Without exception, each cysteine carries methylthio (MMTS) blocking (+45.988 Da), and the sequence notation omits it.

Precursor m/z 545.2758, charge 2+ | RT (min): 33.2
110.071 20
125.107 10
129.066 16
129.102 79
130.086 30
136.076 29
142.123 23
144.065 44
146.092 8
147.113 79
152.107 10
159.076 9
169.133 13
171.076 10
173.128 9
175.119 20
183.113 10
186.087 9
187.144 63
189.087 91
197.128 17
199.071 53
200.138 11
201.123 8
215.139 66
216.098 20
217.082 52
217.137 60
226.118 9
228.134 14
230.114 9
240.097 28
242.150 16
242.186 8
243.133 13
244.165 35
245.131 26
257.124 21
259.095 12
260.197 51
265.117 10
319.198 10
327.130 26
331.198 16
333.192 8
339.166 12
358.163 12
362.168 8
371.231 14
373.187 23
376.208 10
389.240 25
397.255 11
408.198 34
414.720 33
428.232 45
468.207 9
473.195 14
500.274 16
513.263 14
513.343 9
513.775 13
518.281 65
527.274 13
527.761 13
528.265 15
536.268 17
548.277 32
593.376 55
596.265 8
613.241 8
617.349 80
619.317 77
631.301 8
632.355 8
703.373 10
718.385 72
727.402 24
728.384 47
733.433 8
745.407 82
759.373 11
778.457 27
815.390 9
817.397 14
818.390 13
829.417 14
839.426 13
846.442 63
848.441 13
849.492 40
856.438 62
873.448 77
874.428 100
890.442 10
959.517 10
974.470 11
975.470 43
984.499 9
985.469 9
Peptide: DTQQVEELK, 99%
Molecular formula: C45H76N12O19
Monoisotopic mass: 1088.5350 Da
Precursor error: +1.9 ppm
Matched intensity: 36%
Bonds covered: 7 of 8
Precursor neutral mass: 1088.537 Da
Annotation: {"129.102": "y1-H2O", "130.086": "y1-NH3", "147.113": "y1", "189.087": "a2", "199.071": "b2-H2O", "217.082": "b2", "242.186": "y2-H2O", "260.197": "y2", "327.130": "b3-H2O", "358.163": "int. VEE", "371.231": "y3-H2O", "389.240": "y3", "428.232": "y7-H2O^2+", "473.195": "b4", "500.274": "y4-H2O", "518.281": "y4", "536.268": "prec-H2O^2+", "617.349": "y5", "727.402": "y6-H2O", "728.384": "y6-NH3", "745.407": "y6", "856.438": "y7-NH3"}

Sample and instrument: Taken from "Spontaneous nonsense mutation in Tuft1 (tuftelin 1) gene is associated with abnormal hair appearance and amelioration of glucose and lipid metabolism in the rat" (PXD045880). Organism of origin: Rattus norvegicus. The protein sample was treated with trypsin for digestion. Note that the data were acquired on Orbitrap Exploris 480 with HCD fragmentation.